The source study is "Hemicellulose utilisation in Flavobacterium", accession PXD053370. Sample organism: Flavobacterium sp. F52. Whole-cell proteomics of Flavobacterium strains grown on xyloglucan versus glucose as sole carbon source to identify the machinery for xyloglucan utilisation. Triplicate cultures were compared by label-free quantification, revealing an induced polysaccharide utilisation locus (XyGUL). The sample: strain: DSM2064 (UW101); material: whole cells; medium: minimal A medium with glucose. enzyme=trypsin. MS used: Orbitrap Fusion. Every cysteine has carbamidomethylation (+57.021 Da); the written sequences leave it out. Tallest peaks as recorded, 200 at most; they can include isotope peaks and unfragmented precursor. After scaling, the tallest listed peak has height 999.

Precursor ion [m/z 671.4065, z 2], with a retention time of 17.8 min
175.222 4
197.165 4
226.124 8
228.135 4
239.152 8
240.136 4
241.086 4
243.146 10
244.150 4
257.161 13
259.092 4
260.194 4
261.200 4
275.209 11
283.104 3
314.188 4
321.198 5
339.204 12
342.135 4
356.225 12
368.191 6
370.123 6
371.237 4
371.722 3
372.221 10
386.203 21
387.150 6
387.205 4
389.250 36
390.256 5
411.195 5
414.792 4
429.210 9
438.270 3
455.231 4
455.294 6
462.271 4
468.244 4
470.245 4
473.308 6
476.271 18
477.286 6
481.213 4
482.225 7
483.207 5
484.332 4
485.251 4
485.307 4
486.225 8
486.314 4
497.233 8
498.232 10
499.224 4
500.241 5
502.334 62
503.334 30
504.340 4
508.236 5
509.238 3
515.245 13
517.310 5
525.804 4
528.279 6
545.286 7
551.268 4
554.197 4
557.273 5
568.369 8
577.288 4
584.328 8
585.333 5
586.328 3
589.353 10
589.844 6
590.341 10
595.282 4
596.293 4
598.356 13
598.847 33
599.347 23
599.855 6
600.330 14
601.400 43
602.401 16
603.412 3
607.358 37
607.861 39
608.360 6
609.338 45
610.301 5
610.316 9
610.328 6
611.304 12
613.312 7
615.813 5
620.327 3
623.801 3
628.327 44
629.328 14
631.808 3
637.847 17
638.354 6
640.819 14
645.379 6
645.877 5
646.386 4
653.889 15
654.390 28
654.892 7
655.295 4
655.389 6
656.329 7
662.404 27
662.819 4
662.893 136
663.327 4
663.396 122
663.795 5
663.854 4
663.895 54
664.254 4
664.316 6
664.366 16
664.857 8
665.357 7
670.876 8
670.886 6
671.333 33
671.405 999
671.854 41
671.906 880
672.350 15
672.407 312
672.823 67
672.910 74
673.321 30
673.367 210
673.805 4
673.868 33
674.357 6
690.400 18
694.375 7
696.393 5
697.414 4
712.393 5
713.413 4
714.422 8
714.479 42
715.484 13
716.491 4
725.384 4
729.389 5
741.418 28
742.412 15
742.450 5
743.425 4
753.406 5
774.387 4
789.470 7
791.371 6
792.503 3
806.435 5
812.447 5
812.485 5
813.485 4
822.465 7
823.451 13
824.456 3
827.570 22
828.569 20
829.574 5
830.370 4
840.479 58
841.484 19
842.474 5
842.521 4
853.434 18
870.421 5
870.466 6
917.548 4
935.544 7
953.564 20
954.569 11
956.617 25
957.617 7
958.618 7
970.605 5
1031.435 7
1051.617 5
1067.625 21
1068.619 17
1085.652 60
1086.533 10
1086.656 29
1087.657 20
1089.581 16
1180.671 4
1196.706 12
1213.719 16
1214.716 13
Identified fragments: 228.14 is int LN, 239.15 is b2-H2O, 240.14 is b2-NH3, 243.15 is int NK, 244.15 is int NK isotope, 257.16 is b2, 259.09 is int EE, 275.21 is y2, 368.19 is b3-H2O, 371.24 is y3-H2O, 372.22 is y3-NH3, 386.20 is b3, 387.15 is int QEE, 387.21 is b3 isotope, 389.25 is y3, 390.26 is y3 isotope, 455.29 is int VLNK, 477.29 is b8^2, 485.31 is y4-NH3, 497.23 is b4-H2O, 502.33 is y4, 503.33 is y4 isotope, 504.34 is y4 2nd isotope, 515.25 is b4, 589.35 is b10-H2O^2, 589.84 is b10-NH3^2, 598.36 is b10^2, 598.85 is y10-NH3^2, 599.35 is y10-NH3^2 isotope, 600.33 is a5, 601.40 is y5, 602.40 is y5 isotope, 607.36 is y10^2, 607.86 is y10^2 isotope, 608.36 is y10^2 2nd isotope, 610.32 is b5-H2O, 611.30 is b5-NH3, 628.33 is b5, 629.33 is b5 isotope, 662.40 is precursor-H2O^2, 662.89 is precursor-NH3^2, 663.40 is precursor-NH3^2 isotope, 663.90 is precursor-NH3^2 2nd isotope, 671.41 is precursor^2, 671.91 is precursor^2 isotope, 672.41 is precursor^2 2nd isotope, 672.91 is precursor^2 3rd isotope, 713.41 is a6, 714.48 is y6, 715.48 is y6 isotope, 716.49 is y6 2nd isotope, 741.42 is b6, 812.49 is a7, 813.49 is a7 isotope, 822.47 is b7-H2O, 823.45 is b7-NH3, 824.46 is b7-NH3 isotope, 827.57 is y7, 828.57 is y7 isotope, 829.57 is y7 2nd isotope, 840.48 is b7, 841.48 is b7 isotope, 935.54 is b8-H2O, 953.56 is b8, 954.57 is b8 isotope, 956.62 is y8, 957.62 is y8 isotope, 958.62 is y8 2nd isotope, 1067.63 is b9, 1068.62 is b9 isotope, 1085.65 is y9, 1086.66 is y9 isotope, 1087.66 is y9 2nd isotope, 1213.72 is y10, 1214.72 is y10 isotope
Best hit: KQEELLVLNKK
Certainty: 99%
PTMs: none
Calculated monoisotopic mass: 1340.8028 Da
Precursor mass error: -3.2 ppm
Cleavages seen: 10 of 10